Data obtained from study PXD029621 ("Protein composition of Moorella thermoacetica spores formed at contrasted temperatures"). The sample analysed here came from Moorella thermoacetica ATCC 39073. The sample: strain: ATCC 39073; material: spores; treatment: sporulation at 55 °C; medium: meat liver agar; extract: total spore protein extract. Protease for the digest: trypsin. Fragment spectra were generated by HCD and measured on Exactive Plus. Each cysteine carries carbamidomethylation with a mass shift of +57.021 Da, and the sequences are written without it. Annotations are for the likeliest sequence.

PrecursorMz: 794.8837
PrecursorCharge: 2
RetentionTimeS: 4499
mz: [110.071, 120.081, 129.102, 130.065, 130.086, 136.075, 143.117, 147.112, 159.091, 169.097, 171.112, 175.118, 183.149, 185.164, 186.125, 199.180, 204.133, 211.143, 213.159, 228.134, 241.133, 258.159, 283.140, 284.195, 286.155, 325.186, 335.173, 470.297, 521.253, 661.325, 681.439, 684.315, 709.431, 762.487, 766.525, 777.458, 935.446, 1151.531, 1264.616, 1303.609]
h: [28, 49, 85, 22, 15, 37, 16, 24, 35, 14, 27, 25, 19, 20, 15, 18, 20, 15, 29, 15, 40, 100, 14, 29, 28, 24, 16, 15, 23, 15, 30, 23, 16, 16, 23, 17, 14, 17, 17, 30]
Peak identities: y1 at 147.112; y2 at 204.133; y3 at 335.173; y4 at 521.253; y5 at 684.315; y11 at 1303.609; b2 at 286.155; y1-H2O at 129.102; y1-NH3 at 130.086; a2 at 258.159; imm. F at 120.081; imm. Y at 136.075; imm. W at 159.091
Candidate peptides:
- WVFSTNGIYWMGK (confidence 99%)
Chemical formula: C77H105N17O18S
Theoretical neutral mass: 1587.7544 Da
Precursor mass error: -1.0 ppm
Intensity explained: 47%
Bonds covered: 6 of 12
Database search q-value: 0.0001